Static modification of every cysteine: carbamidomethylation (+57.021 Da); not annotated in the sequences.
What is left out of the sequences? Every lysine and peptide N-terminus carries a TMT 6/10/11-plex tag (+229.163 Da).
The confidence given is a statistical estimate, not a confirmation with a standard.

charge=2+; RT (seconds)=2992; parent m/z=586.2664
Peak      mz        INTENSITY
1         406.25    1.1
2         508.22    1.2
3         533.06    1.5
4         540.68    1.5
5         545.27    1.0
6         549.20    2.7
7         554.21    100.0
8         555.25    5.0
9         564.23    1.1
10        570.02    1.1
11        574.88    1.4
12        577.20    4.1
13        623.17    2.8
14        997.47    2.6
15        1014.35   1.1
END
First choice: YDDVCDR - fairly high, 90%
Elemental formula: C45[13C]4H75N12[15N]O18S | Monoisotopic mass: 1170.5178 Da | Matched intensity: 10% | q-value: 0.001 | From protein: Dynein-1-alpha heavy chain (PAPYR_6141, A0ABQ8UIC2) | Location: 4111-4117 | Observed mass: 1170.518 Da | Residues whose order the peaks leave open: Y1-D3, V4-D6
Explained peaks:
549.20: y4
577.20: parent-H2O 2+
623.17: b3
997.47: b6

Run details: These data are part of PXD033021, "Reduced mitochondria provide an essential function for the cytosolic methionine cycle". Species sampled: Paratrimastix pyriformis. The sample: material: cells; tmt channels: differential centrifugation subcellular fractions (LOPIT). The proteins had been digested by trypsin. Fragmentation by CID; spectra measured on Orbitrap Fusion. Fragment tolerance: 0.5 m/z.